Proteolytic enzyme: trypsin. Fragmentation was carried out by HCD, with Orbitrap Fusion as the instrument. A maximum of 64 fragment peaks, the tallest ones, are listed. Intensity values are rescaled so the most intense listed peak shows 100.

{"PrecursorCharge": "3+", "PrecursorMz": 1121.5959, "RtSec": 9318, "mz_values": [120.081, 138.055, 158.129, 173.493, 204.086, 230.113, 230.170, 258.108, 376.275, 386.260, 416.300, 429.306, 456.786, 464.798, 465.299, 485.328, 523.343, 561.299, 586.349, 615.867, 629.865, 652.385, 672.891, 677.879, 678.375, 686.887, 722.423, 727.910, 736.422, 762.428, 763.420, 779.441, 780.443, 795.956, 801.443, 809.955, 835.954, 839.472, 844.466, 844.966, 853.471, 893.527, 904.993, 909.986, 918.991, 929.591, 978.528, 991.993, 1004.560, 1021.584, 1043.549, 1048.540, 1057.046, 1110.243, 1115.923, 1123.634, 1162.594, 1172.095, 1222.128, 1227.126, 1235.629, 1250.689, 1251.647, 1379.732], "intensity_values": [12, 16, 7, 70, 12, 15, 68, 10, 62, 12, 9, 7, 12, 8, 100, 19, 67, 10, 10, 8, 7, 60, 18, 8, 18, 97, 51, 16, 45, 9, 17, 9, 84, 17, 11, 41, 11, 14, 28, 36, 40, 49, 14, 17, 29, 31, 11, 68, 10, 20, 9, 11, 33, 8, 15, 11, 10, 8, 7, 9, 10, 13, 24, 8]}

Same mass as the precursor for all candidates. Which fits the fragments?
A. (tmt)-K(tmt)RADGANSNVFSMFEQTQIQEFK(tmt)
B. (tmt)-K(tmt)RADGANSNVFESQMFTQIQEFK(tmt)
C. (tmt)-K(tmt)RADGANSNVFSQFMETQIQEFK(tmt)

Which one? A, (tmt)-K(tmt)RADGANSNVFSMFEQTQIQEFK(tmt). Totals of matched b and y ions: 19 for A, 14 for B and 15 for C.

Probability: 99%
Peak annotations:
b(4) 2+	465.299
b(9) 2+	686.887
y(4)	780.443
cleaved tag	230.170
y(2)	523.343
y(1)	376.275
y(3)	652.385
y(5)	893.527
b(10) 2+	736.422
b(11) 2+	809.955
b(12) 2+	853.471
b(12)-NH3 2+	844.966
b(15) 2+	1057.046
b(4)	929.591
b(13) 2+	918.991
b(12)-H2O 2+	844.466
y(6)	1021.584
b(9)-NH3 2+	678.375
b(13)-H2O 2+	909.986
y(4)-NH3	763.420
b(10)-NH3 2+	727.910
precursor-NH3 3+	1115.923
int(QT)	230.113
y(8)	1250.689
b(4)-NH3 2+	456.786
Imm-F	120.081
b(15)-NH3 2+	1048.540
b(11)-NH3 2+	801.443
b(18) 2+	1235.629
int(EQ)	258.108
y(6)-NH3	1004.560
b(17)-H2O 2+	1162.594
b(7) 2+	586.349
y(4)-H2O	762.428
b(18)-NH3 2+	1227.126
y(9)	1379.732
b(9)-H2O 2+	677.879
b(8) 2+	629.865